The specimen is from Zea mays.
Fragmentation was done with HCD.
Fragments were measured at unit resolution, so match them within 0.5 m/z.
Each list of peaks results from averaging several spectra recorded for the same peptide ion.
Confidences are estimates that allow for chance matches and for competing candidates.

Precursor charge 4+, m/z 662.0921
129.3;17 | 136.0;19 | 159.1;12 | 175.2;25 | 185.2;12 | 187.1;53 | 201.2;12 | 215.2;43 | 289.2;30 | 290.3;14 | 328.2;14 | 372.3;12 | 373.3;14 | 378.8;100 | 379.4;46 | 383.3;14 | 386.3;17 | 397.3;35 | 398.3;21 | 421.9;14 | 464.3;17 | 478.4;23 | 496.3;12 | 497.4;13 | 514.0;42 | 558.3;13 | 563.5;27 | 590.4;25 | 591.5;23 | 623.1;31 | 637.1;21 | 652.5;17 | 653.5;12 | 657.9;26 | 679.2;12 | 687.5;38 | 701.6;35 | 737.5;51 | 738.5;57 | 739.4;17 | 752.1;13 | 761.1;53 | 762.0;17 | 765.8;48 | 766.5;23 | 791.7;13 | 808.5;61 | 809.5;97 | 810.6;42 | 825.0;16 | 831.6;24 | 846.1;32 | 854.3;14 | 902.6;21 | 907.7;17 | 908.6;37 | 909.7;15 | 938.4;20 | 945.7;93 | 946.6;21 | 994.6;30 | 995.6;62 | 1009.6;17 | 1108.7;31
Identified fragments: y1 +R at 175.2, y3 +PT at 373.3, y3^2 at 187.1, y7^2 at 378.8, y11^2 at 623.1, y12^2 +E at 687.5, y13^2 +F at 761.1, y15^2 +AV at 846.1, y16^2 +L at 902.6, b6^2 at 386.3, b7^2 +A at 421.9, b8^2 +L at 478.4, b9^2 +A at 514.0, b10^2 +V at 563.5, b11^2 +F at 637.1, b12^2 +E at 701.6, b13^2 +E at 765.8, b14^2 +M at 831.6, b16^2 +LD at 945.7, b18^2 +AG at 1009.6, b4-17 at 496.3, y10^2 or y15-18^3 at 558.3, b8-17 or y17^2 at 938.4, prec-18^4 at 657.9
Plausible peptides:
1. ARREEEALAVFEEMLDAGVRPTR [secure, 99%]
Modifications: none
Theoretical neutral mass: 2644.3391 Da
Matched intensity: 43%
Bonds covered: 13 of 22